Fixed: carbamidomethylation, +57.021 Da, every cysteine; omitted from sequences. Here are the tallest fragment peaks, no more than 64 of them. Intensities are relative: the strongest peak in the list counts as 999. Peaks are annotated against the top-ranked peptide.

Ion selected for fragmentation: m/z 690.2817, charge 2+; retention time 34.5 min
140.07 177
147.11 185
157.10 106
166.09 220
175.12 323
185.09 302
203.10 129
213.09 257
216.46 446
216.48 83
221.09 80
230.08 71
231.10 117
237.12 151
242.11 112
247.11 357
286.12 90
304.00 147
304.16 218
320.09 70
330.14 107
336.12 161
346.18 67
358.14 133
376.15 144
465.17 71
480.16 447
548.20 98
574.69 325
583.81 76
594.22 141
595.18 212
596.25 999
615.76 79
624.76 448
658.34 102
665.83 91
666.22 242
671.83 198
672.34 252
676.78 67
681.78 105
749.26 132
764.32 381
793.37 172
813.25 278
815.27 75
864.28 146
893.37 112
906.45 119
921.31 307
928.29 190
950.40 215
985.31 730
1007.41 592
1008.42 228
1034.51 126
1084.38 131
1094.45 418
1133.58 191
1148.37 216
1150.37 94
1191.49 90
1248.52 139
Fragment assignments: none made
Peptide matches: no reliable match

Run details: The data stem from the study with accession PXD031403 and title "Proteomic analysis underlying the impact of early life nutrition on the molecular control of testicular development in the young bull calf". The biological source of the sample is Bos taurus. Sample conditions: material: testes parenchyma. The enzyme used for digestion was trypsin. Precursors were fragmented using HCD; instrument: Q Exactive.